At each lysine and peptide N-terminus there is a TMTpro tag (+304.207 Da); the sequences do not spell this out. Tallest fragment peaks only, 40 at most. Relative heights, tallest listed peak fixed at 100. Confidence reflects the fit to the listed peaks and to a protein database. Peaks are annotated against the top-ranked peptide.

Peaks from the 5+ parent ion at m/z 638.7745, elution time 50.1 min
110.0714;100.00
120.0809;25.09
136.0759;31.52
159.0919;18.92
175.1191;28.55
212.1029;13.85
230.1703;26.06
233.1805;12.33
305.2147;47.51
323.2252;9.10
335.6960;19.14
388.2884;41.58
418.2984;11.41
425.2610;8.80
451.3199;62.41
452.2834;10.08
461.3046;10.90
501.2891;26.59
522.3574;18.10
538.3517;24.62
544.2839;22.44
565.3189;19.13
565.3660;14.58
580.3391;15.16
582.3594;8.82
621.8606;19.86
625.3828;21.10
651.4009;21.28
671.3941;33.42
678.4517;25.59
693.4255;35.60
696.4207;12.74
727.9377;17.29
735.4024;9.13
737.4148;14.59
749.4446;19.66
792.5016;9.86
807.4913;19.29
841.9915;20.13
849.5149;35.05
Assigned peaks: y1 +K (451.3199), y2 +A (522.3574), y3 +E (651.4009), y5 +GV (807.4913), b7++ (501.2891), b8++ +Q (565.3189), b9++ +L (621.8606), b10++ +V (671.3941), b11++ +I (727.9377), b13++ +LD (841.9915), b15+++ +MK (749.4446), imm. H (110.0714), tag ion (305.2147)
Putative peptide: GTGRIPDQLVILDMKHGVEAK
Chance of being right: 99%
Mods: only the fixed ones
Share of listed intensity explained: 45%
Cleavages seen: 11 of 20
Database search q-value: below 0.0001
Protein: Transmembrane emp24 domain-containing protein 10 (TMED10, P49755)
Residues: 113-133
Taxon: Homo sapiens
Precursor neutral mass: 3188.836 Da
Order not fixed by the main ion series: G1-D7, L12-D13, M14-K15, G17-V18

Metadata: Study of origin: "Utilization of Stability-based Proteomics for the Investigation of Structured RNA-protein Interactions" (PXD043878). The sample was prepared from Homo sapiens. Proteins were digested with trypsin. Instrument = Orbitrap Exploris 480; fragmentation = HCD.